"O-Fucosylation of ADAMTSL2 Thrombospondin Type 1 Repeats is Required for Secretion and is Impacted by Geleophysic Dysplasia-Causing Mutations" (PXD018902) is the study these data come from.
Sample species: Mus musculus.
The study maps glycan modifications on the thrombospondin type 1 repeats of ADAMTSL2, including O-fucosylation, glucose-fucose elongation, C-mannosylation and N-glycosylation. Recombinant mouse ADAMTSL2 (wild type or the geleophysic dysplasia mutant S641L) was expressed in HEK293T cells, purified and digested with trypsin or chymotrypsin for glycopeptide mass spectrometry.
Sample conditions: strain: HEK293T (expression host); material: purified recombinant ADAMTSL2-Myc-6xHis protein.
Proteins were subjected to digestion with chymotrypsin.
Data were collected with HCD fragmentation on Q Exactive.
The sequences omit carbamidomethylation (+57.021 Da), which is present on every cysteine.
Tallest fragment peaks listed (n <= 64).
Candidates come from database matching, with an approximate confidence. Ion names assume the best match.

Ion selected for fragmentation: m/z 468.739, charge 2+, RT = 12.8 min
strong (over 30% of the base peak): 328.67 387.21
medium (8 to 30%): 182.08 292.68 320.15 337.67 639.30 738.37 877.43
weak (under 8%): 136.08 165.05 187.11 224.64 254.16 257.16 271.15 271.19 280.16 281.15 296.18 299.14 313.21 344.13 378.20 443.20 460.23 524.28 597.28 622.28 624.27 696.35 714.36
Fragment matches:
136.08,immonium Y
182.08,y_1
254.16,RP internal
271.15,b_4^2
281.15,y_2
296.18,b_2-17
313.21,b_2
320.15,b_5-17^2
328.67,b_5^2
344.13,PMD internal
378.20,b_6^2
443.20,PMDV internal
460.23,precursor-17^2
524.28,b_4-17
624.27,y_5
639.30,b_5-17
738.37,b_6-17
Likeliest peptide: RRPMDVY - high
Formula: C40H65N13O11S | Monoisotopic mass: 935.4647 Da | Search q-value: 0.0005 | Protein match: ADAMTS-like protein 2 (Adamtsl2, Q7TSK7) | Protein positions: 287-293